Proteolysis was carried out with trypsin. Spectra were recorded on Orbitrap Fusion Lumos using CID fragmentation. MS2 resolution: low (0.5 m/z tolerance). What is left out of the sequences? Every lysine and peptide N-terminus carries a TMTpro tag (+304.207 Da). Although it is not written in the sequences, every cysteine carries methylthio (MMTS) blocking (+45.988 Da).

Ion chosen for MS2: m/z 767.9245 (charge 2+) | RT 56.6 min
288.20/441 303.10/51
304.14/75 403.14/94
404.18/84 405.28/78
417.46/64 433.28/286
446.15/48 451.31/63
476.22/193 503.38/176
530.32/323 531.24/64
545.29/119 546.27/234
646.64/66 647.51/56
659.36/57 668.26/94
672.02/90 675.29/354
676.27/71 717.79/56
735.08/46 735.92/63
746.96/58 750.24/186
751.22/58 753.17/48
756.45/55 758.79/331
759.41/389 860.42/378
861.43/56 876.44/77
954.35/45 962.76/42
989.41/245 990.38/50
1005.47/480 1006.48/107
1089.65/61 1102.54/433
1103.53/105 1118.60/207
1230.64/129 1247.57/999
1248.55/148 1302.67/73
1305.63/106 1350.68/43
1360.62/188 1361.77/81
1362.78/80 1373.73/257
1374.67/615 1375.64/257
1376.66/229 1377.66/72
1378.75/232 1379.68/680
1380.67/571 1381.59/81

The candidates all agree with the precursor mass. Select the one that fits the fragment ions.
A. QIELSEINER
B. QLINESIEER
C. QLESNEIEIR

(C)

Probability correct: 99%
Fragment assignments:
y2: 288.20
y4: 530.32
y5: 659.36
y7: 860.42
y8: 989.41
y9: 1102.54
b1: 433.28
b2: 546.27
b3: 675.29
b5: 876.44
b6: 1005.47
b7: 1118.60
b8: 1247.57
b9: 1360.62
y6-NH3: 756.45
b8-NH3: 1230.64
p-H2O 2+: 758.79
y4 iso1: 531.24
b3 iso1: 676.27
y7 iso1: 861.43
y8 iso1: 990.38
b6 iso1: 1006.48
y9 iso1: 1103.53
b8 iso1: 1248.55
b9 iso1: 1361.77